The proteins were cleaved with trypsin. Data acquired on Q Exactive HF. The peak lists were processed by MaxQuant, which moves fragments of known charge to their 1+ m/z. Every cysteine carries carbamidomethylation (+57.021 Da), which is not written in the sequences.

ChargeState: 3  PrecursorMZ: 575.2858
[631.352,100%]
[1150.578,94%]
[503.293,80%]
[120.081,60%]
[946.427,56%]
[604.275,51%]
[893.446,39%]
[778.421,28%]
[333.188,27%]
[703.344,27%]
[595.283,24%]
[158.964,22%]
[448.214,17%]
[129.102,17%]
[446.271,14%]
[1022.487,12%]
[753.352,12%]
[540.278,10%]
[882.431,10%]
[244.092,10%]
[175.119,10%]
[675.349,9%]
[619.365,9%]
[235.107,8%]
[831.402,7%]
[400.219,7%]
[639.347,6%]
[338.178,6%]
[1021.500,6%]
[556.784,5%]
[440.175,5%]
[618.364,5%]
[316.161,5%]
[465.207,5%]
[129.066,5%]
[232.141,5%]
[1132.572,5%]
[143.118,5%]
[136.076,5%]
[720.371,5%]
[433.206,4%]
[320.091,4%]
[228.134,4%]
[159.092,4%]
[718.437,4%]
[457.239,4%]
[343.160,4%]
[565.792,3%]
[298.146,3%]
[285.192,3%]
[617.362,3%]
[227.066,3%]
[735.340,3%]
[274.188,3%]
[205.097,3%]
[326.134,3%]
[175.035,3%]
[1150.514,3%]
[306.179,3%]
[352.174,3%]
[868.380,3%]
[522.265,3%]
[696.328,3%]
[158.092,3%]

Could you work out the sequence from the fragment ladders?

The precursor m/z of 575.2858 at charge 3+ translates to a neutral mass of 1722.836 Da.

Reading the y ions from the C-terminus, with water plus a proton (19.018) as the start:
y1 175.119: +156.101 = R
y2 232.141: +57.022 = G
y3 333.188: +101.047 = T
y4 446.271: +113.083 = L/I
y5 503.293: +57.022 = G
y? 631.352: +128.059 = maybe Q, or A + G; order not shown
y? 778.421: +147.069 = F
y? 893.446: +115.025 = D
y? 1021.500: +128.054 = Q
Delta (MH+ - last y): 702.34 = a gap, not read here

Beginning at a proton (1.007), read the b ions from the N-terminus:
b? 285.192: +284.185 = maybe K + R; order not shown
b? 400.219: +115.027 = D
b? 457.239: +57.020 = G
b? 604.275: +147.036 = M(+15.99)
b? 703.344: +99.069 = V
b? 831.402: +128.058 = Q
b? 946.427: +115.025 = D
b? 1150.514: +204.087 = maybe F + G; order not shown

From b 1150.514, y 631.352 and the neutral mass: 57.02 = G
From b 1150.514, y 503.293 and the neutral mass: 71.04 = A

Sequence with mass gaps: (284.185 Da)DGM[Oxidation]VQDFGAGLTGR. Each L may be isoleucine.

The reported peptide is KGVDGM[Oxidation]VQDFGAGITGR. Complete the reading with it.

KGV accounts for the 284.185 gap (calc. 284.185).
Whole peptide: calculated 1722.836 Da, measured 1722.836.

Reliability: high, 99%
Fragment matches: 631.352 is y7, 503.293 is y5, 120.081 is immonium F, 946.427 is b9, 604.275 is b6, 893.446 is y9, 778.421 is y8, 333.188 is y3, 703.344 is b7, 446.271 is y4, 540.278 is b6-CH4SO, 882.431 is b9-CH4SO, 244.092 is int. QD, 175.119 is y1, 675.349 is a7, 831.402 is b8, 400.219 is b4, 639.347 is b7-CH4SO, 1021.500 is y10, 316.161 is y3-NH3, 465.207 is b9-NH3^2, 129.066 is int. GA, 232.141 is y2, 320.091 is int. DGM[Oxidation], 228.134 is int. VQ, 457.239 is b5, 343.160 is int. VQD, 285.192 is b3, 205.097 is int. FG, 1150.514 is b11, 352.174 is b7^2, 696.328 is b14^2, 158.092 is y1-NH3